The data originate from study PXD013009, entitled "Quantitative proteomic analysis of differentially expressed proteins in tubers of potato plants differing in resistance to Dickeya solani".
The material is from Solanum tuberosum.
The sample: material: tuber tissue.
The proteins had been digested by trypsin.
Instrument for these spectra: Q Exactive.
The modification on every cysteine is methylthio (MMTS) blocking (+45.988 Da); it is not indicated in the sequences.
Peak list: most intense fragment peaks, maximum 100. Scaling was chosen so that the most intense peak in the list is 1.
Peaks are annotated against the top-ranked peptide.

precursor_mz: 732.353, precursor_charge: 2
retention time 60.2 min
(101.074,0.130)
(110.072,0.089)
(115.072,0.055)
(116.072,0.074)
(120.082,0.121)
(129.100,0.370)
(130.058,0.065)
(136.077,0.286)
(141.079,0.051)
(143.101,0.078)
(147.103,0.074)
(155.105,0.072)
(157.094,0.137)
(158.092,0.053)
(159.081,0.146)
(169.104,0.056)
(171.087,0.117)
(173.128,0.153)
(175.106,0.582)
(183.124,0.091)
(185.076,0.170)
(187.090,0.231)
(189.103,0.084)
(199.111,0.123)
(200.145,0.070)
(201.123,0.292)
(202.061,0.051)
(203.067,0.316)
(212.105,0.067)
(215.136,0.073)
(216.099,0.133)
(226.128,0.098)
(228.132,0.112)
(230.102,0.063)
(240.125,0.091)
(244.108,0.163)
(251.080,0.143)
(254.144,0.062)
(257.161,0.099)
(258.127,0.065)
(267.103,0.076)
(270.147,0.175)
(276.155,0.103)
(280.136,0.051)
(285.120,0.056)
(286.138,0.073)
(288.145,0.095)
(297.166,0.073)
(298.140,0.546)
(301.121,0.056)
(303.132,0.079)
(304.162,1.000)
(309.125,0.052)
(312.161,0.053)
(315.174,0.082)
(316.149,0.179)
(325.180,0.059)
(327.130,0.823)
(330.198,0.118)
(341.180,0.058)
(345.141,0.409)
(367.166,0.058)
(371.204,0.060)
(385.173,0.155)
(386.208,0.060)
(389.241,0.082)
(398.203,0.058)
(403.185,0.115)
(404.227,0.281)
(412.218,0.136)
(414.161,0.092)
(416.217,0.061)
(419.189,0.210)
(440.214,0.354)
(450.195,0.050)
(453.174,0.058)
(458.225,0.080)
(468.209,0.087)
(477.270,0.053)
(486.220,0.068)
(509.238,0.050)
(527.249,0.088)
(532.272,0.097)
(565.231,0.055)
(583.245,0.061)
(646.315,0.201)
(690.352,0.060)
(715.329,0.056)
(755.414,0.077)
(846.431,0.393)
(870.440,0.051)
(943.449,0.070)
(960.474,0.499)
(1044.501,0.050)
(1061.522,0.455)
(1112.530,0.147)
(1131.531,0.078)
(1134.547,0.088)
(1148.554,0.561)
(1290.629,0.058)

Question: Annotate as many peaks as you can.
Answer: 304.162: y2 | 1148.554: y10 | 298.140: b3-H2O | 960.474: y8 | 1061.522: y9 | 846.431: y7 | 203.067: b2 | 419.189: y3 | 646.315: y5 | 316.149: b3 | 385.173: b4-H2O | 403.185: b4 | 532.272: y4 | 303.132: internal-STN | 1131.531: y10-NH3 | 943.449: y8-NH3 | 486.220: b5-H2O | 416.217: internal-LSTN | 285.120: internal-STN-H2O | 158.092: y1-NH3 | 1044.501: y9-NH3

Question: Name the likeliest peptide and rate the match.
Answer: DSLSTNISNIDER [0.99]

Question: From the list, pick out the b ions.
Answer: b2, b3 and b4.

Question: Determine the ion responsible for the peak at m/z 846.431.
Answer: The ion y7 gives the peak at m/z 846.431; it corresponds to the last 7 residues (ISNIDER), charge 1+.

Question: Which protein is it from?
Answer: 1,4-alpha-glucan branching enzyme (A0A290WIC1), residues 811 to 823 (not unique: other genes encoding it, 2).

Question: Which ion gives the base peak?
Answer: m/z: 304.162 | Ion: y2 | Description: the last 2 residues (ER), charge 1+